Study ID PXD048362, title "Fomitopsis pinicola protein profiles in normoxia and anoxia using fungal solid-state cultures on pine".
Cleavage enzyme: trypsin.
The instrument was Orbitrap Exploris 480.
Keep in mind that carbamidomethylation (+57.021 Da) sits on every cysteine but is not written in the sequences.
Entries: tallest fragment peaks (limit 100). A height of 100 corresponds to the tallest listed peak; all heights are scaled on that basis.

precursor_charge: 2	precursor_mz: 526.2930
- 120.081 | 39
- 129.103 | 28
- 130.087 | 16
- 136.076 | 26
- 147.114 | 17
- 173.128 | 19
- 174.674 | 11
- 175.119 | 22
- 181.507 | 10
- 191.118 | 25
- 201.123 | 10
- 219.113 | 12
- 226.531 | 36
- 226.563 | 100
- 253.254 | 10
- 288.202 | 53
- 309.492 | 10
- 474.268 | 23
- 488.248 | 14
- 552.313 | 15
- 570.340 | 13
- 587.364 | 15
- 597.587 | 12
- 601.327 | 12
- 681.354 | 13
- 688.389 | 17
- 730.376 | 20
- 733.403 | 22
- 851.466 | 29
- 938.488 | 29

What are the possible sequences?
  LSGLEYTIR | confident

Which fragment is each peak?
{"immonium Y": 136.076, "a2": 173.128, "y1": 175.119, "b2": 201.123, "y2": 288.202, "y4": 552.313, "y5": 681.354, "y7": 851.466, "y8": 938.488}

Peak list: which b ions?
b2.

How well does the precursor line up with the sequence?
Using the theoretical m/z of 526.2928, one obtains an error of +0.5 ppm.